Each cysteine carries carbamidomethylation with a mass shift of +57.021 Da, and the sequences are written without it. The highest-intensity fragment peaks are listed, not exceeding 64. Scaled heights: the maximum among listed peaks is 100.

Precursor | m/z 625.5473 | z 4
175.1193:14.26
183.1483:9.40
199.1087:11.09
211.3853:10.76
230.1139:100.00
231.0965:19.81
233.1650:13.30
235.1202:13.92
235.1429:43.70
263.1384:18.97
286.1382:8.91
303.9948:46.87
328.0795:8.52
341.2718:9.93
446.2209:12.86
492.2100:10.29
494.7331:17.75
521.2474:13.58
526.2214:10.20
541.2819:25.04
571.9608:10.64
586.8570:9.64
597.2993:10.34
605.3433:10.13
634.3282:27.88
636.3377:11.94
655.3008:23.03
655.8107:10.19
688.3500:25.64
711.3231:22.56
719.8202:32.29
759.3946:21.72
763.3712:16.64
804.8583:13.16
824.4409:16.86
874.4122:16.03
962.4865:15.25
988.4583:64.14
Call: HPQSALEQAVESM(+15.99)GGHLNAYTSR
Estimated probability: 99%
Also possible: none
Modified residues: oxidation on M13
Molecular formula: C104H163N33O37S
Calculated mass: 2498.1608 Da
Matched intensity: 30%
Protein's organism: Danio rerio
Neutral mass: 2498.160 Da
Residues whose order the peaks leave open: H1-P2, Q3-A5, S12-H16, L17-N18, A19-S22
Peak assignments: 175.1193 (y1+), 597.2993 (y5+), 824.4409 (y7+), 655.3008 (y12++), 719.8202 (y13++), 235.1202 (b2+), 521.2474 (b5+), 634.3282 (b6+), 763.3712 (b7+), 446.2209 (b8++), 962.4865 (b9+), 711.3231 (y13-NH3++), 874.4122 (b8-NH3+)

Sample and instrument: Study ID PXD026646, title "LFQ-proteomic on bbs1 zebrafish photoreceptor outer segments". The sample was prepared from Danio rerio. Recorded for this sample: material: photoreceptor outer segments (retina); genotype: wild type sibling; time: adult, 5 months; extract: sucrose gradient enriched outer segments. For digestion, trypsin was used. The peptide ions were fragmented by HCD; the mass spectrometer was Q Exactive HF.